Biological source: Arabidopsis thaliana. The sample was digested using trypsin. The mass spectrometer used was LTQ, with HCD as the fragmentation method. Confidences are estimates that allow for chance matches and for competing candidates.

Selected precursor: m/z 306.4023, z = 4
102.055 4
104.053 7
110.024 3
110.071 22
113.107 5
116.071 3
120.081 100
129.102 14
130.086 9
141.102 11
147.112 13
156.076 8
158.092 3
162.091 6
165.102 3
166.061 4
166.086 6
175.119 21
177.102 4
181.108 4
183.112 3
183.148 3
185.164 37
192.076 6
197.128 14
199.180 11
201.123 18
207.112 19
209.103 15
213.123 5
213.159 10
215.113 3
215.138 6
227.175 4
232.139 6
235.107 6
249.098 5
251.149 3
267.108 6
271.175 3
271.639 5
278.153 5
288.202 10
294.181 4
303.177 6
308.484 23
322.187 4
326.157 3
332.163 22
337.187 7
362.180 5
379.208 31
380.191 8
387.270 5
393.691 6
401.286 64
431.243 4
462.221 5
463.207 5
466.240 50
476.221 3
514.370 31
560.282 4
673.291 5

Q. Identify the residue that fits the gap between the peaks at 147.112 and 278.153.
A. The observed gap, 131.041, agrees with the residue mass of methionine (M), 131.040.

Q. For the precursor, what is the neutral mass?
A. The value is 1221.580 Da, the product of (m/z − 1.00728) and 4.

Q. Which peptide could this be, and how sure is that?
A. DLAHIEEHMK
Certainty: almost certain
Alternative assignments: none

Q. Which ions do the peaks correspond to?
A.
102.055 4 imm(E)
104.053 7 imm(M)
110.024 3 ?
110.071 22 imm(H)
113.107 5 ?
116.071 3 ?
120.081 100 ?
129.102 14 y1-18
130.086 9 y1-17
141.102 11 ?
147.112 13 y1
156.076 8 ?
158.092 3 ?
162.091 6 ?
165.102 3 ?
166.061 4 ?
166.086 6 ?
175.119 21 ?
177.102 4 ?
181.108 4 ?
183.112 3 ?
183.148 3 ?
185.164 37 ?
192.076 6 ?
197.128 14 ?
199.180 11 ?
201.123 18 a2
207.112 19 ?
209.103 15 ?
213.123 5 ?
213.159 10 ?
215.113 3 ?
215.138 6 ?
227.175 4 ?
232.139 6 ?
235.107 6 ?
249.098 5 ?
251.149 3 ?
267.108 6 ?
271.175 3 ?
271.639 5 ?
278.153 5 y2
288.202 10 ?
294.181 4 ?
303.177 6 ?
308.484 23 y7(3+)
322.187 4 ?
326.157 3 ?
332.163 22 y8(3+)
337.187 7 ?
362.180 5 ?
379.208 31 ?
380.191 8 ?
387.270 5 ?
393.691 6 y6(2+)
401.286 64 ?
431.243 4 ?
462.221 5 y7(2+)
463.207 5 ?
466.240 50 ?
476.221 3 ?
514.370 31 ?
560.282 4 ?
673.291 5 y5

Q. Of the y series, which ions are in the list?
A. y1, y2, y5, y6, y7 and y8.

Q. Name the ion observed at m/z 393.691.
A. m/z 393.691 is identified as y6(2+), representing the last 6 residues (IEEHMK), charge 2+.